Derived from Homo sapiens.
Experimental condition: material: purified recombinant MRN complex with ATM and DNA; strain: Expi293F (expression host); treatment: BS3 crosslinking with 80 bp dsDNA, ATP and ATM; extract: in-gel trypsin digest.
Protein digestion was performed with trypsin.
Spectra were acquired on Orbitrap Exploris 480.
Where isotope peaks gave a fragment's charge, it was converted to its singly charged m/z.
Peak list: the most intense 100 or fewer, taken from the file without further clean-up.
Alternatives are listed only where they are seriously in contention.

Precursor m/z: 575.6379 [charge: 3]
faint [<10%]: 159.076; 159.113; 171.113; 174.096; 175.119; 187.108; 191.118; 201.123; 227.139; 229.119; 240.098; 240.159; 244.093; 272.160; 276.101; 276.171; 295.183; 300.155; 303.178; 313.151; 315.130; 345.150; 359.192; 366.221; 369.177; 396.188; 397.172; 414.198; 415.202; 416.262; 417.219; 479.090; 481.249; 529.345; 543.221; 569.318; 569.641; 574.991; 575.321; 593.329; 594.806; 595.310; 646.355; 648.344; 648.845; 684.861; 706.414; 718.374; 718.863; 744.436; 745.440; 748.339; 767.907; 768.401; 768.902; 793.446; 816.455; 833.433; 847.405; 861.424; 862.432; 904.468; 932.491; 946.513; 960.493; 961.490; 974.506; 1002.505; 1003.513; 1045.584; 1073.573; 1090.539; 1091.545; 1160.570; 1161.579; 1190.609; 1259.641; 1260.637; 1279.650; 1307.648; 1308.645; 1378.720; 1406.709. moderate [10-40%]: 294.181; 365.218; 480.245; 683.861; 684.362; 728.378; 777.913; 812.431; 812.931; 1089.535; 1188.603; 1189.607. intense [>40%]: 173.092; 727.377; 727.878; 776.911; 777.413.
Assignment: TAVSASR[Methyl]NMSIIDAFK, 0.85
Mods: methylation on R7; Formula: C74H125N21O24S; Calculated mass: 1723.8927 Da; Intensity explained: 71%; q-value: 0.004; From protein: Double-strand break repair protein MRE11 (MRE11, P49959); Protein positions: 610-625; Taxon: Homo sapiens; Observed mass: 1723.892 Da; Residues the ladder does not order: S6-M9, F15-K16
Fragment matches:
| m/z | ion |
|---|---|
| 727.38 | y13 2+ |
| 173.09 | b2 |
| 776.91 | y14 2+ |
| 727.88 | y13 2+ iso1 |
| 777.41 | y14 2+ iso1 |
| 294.18 | y2 |
| 728.38 | y13 2+ iso2 |
| 365.22 | y3 |
| 777.91 | y14 2+ iso2 |
| 683.86 | y12 2+ |
| 684.36 | y12 2+ iso1 |
| 480.25 | y4 |
| 812.93 | y15 2+ iso1 |
| 812.43 | y15 2+ |
| 648.34 | y11 2+ |
| 272.16 | b3 |
| 593.33 | y5 |
| 768.40 | y14-NH3 2+ |
| 187.11 | int. VS |
| 793.45 | y7 |
| 648.85 | y11 2+ iso1 |
| 174.10 | b2 iso1 |
| 718.86 | y13-NH3 2+ |
| 229.12 | int. ID |
| 684.86 | y12 2+ iso2 |
| 768.90 | y14-NH3 2+ iso1 |
| 201.12 | int. SI |
| 159.11 | int. VS-CO |
| 718.37 | y13-H2O 2+ |
| 276.17 | y2-H2O |
| 767.91 | y14-H2O 2+ |
| 300.16 | int. IDA |
| 706.41 | y6 |
| 171.11 | int. AV |
| 159.08 | int. SA |
| 295.18 | y2 iso1 |
| 481.25 | y4 iso1 |
| 359.19 | b4 |
| 366.22 | y3 iso1 |